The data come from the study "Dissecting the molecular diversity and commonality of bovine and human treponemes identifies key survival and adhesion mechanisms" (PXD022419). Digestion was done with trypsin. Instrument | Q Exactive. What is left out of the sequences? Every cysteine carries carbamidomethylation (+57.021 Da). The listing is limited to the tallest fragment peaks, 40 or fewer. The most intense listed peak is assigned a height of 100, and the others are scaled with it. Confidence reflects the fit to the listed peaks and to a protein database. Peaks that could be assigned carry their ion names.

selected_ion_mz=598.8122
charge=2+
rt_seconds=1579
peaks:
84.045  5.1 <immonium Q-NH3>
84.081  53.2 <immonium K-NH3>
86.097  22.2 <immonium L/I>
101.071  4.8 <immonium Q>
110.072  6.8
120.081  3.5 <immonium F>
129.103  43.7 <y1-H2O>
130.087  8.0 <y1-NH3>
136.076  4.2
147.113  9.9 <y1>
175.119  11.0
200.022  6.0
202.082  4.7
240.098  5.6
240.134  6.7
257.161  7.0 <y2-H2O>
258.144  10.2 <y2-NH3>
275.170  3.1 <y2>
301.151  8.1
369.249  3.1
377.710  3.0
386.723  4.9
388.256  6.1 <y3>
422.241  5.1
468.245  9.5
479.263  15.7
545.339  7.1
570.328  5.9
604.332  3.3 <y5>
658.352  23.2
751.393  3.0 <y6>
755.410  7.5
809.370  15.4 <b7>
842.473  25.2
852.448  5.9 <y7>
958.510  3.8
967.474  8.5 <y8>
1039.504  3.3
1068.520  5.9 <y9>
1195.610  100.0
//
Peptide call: KTDTFTDIQK (prob. 99%)
Theoretical neutral mass: 1195.6085 Da | Precursor mass error: +1.2 ppm | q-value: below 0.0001 | Neutral mass: 1195.610 Da | Order not shown by the fragments: T6-D7